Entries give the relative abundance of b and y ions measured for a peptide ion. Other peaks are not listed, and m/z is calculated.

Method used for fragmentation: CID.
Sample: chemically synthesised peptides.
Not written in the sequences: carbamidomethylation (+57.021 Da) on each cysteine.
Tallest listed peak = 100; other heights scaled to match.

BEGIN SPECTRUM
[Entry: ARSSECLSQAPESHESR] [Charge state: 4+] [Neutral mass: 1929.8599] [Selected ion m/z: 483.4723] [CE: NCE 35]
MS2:
158.092;1 = b3++
175.119;1 = y1
176.756;1 = y4+++
196.100;1 = y3++
228.146;1 = b2
262.151;1 = y2
264.630;1 = y4++
266.130;2 = b5++
281.131;1 = y7+++
304.811;1 = y8+++
308.146;9 = y5++
315.178;1 = b3
346.145;11 = b6++
347.497;2 = y9+++
372.667;1 = y6++
376.507;22 = y10+++
391.194;3 = y3
402.687;40 = b7++
414.202;8 = y11+++
421.194;20 = y7++
446.203;18 = b8++
456.712;23 = y8++
467.546;14 = y12+++
510.232;8 = b9++
510.560;8 = y13+++
514.232;1 = b14+++
520.741;23 = y9++
528.253;1 = y4
531.252;7 = b5
539.570;1 = y14+++
545.751;5 = b10++
564.257;100 = y10++
568.581;1 = y15+++
586.257;1 = b16+++
615.284;1 = y5
620.799;22 = y11++
658.799;1 = b12++
691.283;9 = b6
700.815;4 = y12++
744.327;1 = y6
765.336;1 = y13++
770.844;1 = b14++
804.367;6 = b7
835.365;1 = b15++
841.380;1 = y7
852.368;1 = y15++
891.399;1 = b8
912.417;1 = y8
930.419;1 = y16++
1019.457;1 = b9
1040.476;1 = y9
1090.495;1 = b10
END SPECTRUM

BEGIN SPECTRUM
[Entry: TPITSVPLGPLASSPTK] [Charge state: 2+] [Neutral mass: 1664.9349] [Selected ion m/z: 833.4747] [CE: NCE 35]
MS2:
248.160;1 = y2
312.192;4 = b3
345.213;1 = y3
413.239;4 = b4
429.240;1 = y9++
432.245;1 = y4
500.271;2 = b5
519.277;2 = y5
534.308;1 = y11++
590.314;1 = y6
599.340;12 = b6
627.359;1 = y13++
677.882;1 = y14++
696.393;1 = b7
703.398;1 = y7
734.424;1 = y15++
782.951;1 = y16++
800.451;3 = y8
809.477;2 = b8
857.473;5 = y9
866.498;1 = b9
963.551;1 = b10
970.557;1 = y10
1067.609;100 = y11
1076.635;1 = b11
1147.672;1 = b12
1166.678;6 = y12
1234.704;1 = b13
1253.710;5 = y13
1321.736;1 = b14
1354.758;5 = y14
1467.842;1 = y15
1519.837;1 = b16
END SPECTRUM

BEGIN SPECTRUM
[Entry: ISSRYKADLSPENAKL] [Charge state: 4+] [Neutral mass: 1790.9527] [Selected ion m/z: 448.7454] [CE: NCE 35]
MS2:
132.102;1 = y1
166.121;1 = y3++
201.123;2 = b2
223.142;2 = y4++
260.197;6 = y2
269.489;1 = b7+++
288.155;1 = b3
304.164;1 = b5++
307.831;1 = b8+++
331.234;5 = y3
336.190;92 = y6++
345.526;1 = b9+++
374.536;34 = b10+++
379.706;1 = y7++
395.887;1 = y11+++
403.730;1 = b7++
406.887;11 = b11+++
436.248;2 = y8++
444.257;1 = b4
461.243;1 = b8++
493.761;1 = y9++
502.275;1 = y13+++
511.595;1 = b14+++
517.785;7 = b9++
529.280;1 = y10++
531.286;1 = y14+++
554.293;12 = b15+++
560.297;3 = y15+++
561.301;100 = b10++
574.320;5 = y5
607.320;4 = b5
609.828;2 = b11++
671.372;14 = y6
674.349;5 = b12++
674.859;5 = y12++
731.370;1 = b13++
735.415;1 = b6
758.404;1 = y7
766.889;4 = b14++
806.452;1 = b7
921.479;1 = b8
END SPECTRUM

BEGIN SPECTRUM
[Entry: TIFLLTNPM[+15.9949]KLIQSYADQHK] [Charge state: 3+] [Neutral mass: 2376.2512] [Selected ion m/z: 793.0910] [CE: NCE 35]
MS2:
284.172;4 = y2
299.651;1 = y5++
362.207;16 = b3
381.182;5 = y6++
412.230;18 = y3
424.698;6 = y7++
475.292;16 = b4
488.728;13 = y8++
527.257;19 = y4
545.270;10 = y9++
588.328;91 = b10++
588.376;91 = b5
598.294;45 = y5
644.870;56 = b11++
665.859;4 = y11++
689.423;18 = b6
701.412;26 = b12++
761.358;56 = y6
765.442;21 = b13++
803.466;6 = b7
808.958;15 = b14++
844.925;24 = y14++
848.390;81 = y7
890.489;4 = b15++
895.449;97 = y15++
900.519;5 = b8
926.008;7 = b16++
976.448;89 = y8
983.521;3 = b17++
1047.551;12 = b18++
1047.554;12 = b9
1082.067;100 = y18++
1089.532;21 = y9
1138.609;1 = y19++
1175.649;14 = b10
1202.616;4 = y10
1288.733;46 = b11
1330.711;2 = y11
1401.817;24 = b12
1529.876;3 = b13
1616.908;1 = b14
END SPECTRUM

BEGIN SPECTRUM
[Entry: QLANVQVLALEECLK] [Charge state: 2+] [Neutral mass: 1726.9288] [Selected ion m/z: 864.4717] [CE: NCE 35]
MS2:
242.150;1 = b2
260.197;1 = y2
313.187;4 = b3
420.228;11 = y3
427.230;3 = b4
431.721;1 = y7++
488.263;1 = y8++
526.298;9 = b5
549.270;29 = y4
601.826;1 = y10++
651.360;1 = y11++
654.357;6 = b6
678.313;59 = y5
708.382;4 = y12++
743.900;4 = y13++
753.425;11 = b7
791.397;49 = y6
800.442;2 = y14++
862.434;1 = y7
866.509;1 = b8
937.547;13 = b9
975.518;97 = y8
1050.631;16 = b10
1074.586;48 = y9
1179.673;12 = b11
1202.645;100 = y10
1301.713;22 = y11
1308.716;4 = b12
1415.756;21 = y12
1468.746;1 = b13
1486.793;28 = y13
1581.830;7 = b14
1599.877;1 = y14
END SPECTRUM

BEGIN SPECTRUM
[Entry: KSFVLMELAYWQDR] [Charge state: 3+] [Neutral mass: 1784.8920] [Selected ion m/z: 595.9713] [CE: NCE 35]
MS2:
175.119;2 = y1
182.105;1 = b3++
216.134;1 = b2
288.181;1 = b5++
290.146;17 = y2
302.646;12 = y4++
353.701;1 = b6++
363.203;3 = b3
384.177;58 = y5++
418.204;51 = y3
418.223;51 = b7++
419.696;21 = y6++
462.271;13 = b4
474.765;22 = b8++
476.238;16 = y7++
510.283;58 = b9++
540.759;5 = y8++
575.355;13 = b5
604.284;100 = y4
606.279;5 = y9++
662.821;6 = y10++
684.855;37 = b11++
706.396;7 = b6
712.356;1 = y11++
748.884;37 = b12++
767.347;100 = y5
785.890;2 = y12++
806.397;13 = b13++
829.406;2 = y13++
835.438;22 = b7
838.384;30 = y6
948.522;17 = b8
951.468;3 = y7
1019.559;37 = b9
1080.511;1 = y8
1182.623;9 = b10
1211.551;1 = y9
1368.702;1 = b11
END SPECTRUM

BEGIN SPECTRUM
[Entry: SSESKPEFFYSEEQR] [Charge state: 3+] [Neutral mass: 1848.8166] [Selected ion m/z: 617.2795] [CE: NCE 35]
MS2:
175.071;1 = b2
175.119;1 = y1
260.124;1 = b5++
281.135;1 = y4++
303.178;10 = y2
304.114;4 = b3
308.650;1 = b6++
324.651;9 = y5++
373.172;2 = b7++
391.146;4 = b4
406.183;37 = y6++
432.220;33 = y3
446.706;5 = b8++
479.717;15 = y7++
519.241;16 = b5
520.240;29 = b9++
553.251;7 = y8++
561.263;30 = y4
601.772;46 = b10++
645.288;12 = b11++
648.295;100 = y5
666.299;14 = y10++
709.809;14 = b12++
730.346;6 = y11++
745.336;4 = b7
773.862;43 = y12++
774.330;43 = b13++
811.358;59 = y6
838.360;97 = b14++
838.384;97 = y13++
881.900;5 = y14++
892.405;22 = b8
958.427;6 = y7
1039.473;32 = b9
1105.495;1 = y8
1202.536;6 = b10
1289.568;1 = b11
1331.590;1 = y10
1418.611;1 = b12
1547.654;1 = b13
END SPECTRUM

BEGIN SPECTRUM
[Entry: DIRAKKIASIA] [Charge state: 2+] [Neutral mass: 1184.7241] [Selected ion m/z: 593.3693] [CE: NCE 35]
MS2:
203.139;1 = y2
229.118;1 = b2
290.171;1 = y3
356.727;2 = b6++
361.208;1 = y4
385.219;2 = b3
401.263;1 = y8++
413.269;2 = b7++
448.787;7 = b8++
456.257;1 = b4
474.292;2 = y5
479.314;2 = y9++
492.303;14 = b9++
535.856;100 = y10++
548.846;75 = b10++
584.352;21 = b5
602.387;2 = y6
712.446;5 = b6
730.482;1 = y7
801.519;1 = y8
825.531;5 = b7
896.568;5 = b8
957.620;1 = y9
983.600;1 = b9
1096.684;1 = b10
END SPECTRUM

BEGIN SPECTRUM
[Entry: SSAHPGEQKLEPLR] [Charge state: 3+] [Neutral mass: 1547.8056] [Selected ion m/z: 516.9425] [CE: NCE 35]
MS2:
144.605;1 = y2++
175.071;6 = b2
175.119;6 = y1
192.087;1 = b4++
193.132;1 = y3++
246.108;1 = b3
269.124;1 = b6++
288.203;1 = y2
314.195;2 = y5++
333.646;1 = b7++
378.242;5 = y6++
383.167;26 = b4
385.256;42 = y3
397.675;1 = b8++
442.272;14 = y7++
461.723;4 = b9++
480.220;2 = b5
506.793;5 = y8++
514.298;1 = y4
518.265;1 = b10++
535.304;6 = y9++
537.242;3 = b6
582.786;12 = b11++
583.830;100 = y10++
627.382;36 = y5
631.312;2 = b12++
652.359;20 = y11++
666.284;24 = b7
687.854;26 = b13++
687.878;26 = y12++
731.394;3 = y13++
755.477;4 = y6
794.343;13 = b8
883.536;1 = y7
922.438;5 = b9
1012.579;1 = y8
1035.522;1 = b10
1069.600;1 = y9
1164.564;1 = b11
1166.653;1 = y10
END SPECTRUM

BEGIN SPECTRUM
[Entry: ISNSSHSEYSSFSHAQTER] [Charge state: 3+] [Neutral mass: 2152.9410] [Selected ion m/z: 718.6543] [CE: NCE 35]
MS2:
201.123;1 = b2
203.108;1 = y3++
302.656;1 = y5++
304.162;3 = y2
315.166;2 = b3
357.164;2 = b7++
371.186;20 = y6++
402.198;3 = b4
405.209;9 = y3
414.702;15 = y7++
488.236;9 = y8++
489.230;5 = b5
503.217;1 = b9++
531.752;15 = y9++
533.268;33 = y4
546.733;2 = b10++
575.268;16 = y10++
590.249;3 = b11++
604.305;64 = y5
626.289;13 = b6
656.799;32 = y11++
663.784;10 = b12++
707.299;100 = b13++
713.321;2 = b7
721.321;1 = y12++
741.364;39 = y6
764.837;72 = y13++
775.829;23 = b14++
811.348;26 = b15++
828.396;38 = y7
833.366;82 = y14++
842.364;10 = b8
875.377;16 = b16++
876.882;66 = y15++
920.398;53 = y16++
925.901;4 = b17++
975.464;11 = y8
977.420;64 = y17++
990.422;24 = b18++
1005.427;5 = b9
1062.496;6 = y9
1092.459;6 = b10
1149.528;10 = y10
1179.491;5 = b11
1312.592;3 = y11
1326.560;5 = b12
1413.592;6 = b13
1441.634;2 = y12
1528.666;2 = y13
1621.688;1 = b15
1665.725;1 = y14
1850.794;1 = b17
END SPECTRUM

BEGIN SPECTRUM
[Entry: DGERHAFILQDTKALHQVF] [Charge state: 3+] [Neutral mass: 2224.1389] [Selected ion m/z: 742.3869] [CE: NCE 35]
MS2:
265.155;2 = y2
298.133;1 = b5++
302.098;1 = b3
322.182;1 = y5++
333.651;6 = b6++
393.213;15 = y3
407.186;34 = b7++
421.748;1 = y7++
458.199;3 = b4
463.728;43 = b8++
472.272;8 = y8++
520.270;44 = b9++
529.785;1 = y9++
530.272;15 = y4
584.299;26 = b10++
593.814;5 = y10++
595.258;9 = b5
641.812;23 = b11++
643.356;15 = y5
650.356;22 = y11++
666.295;16 = b6
692.336;16 = b12++
714.393;11 = y6
756.384;10 = b13++
780.433;4 = y13++
791.902;12 = b14++
813.364;19 = b7
842.488;7 = y7
848.444;50 = b15++
884.481;2 = y15++
916.974;100 = b16++
926.448;31 = b8
943.536;10 = y8
962.531;22 = y16++
981.003;28 = b17++
1027.052;1 = y17++
1030.537;5 = b18++
1039.532;18 = b9
1055.563;1 = y18++
1058.563;10 = y9
1167.591;7 = b10
1186.621;5 = y10
1282.617;9 = b11
1299.706;3 = y11
1383.665;1 = b12
1412.790;1 = y12
1559.858;1 = y13
END SPECTRUM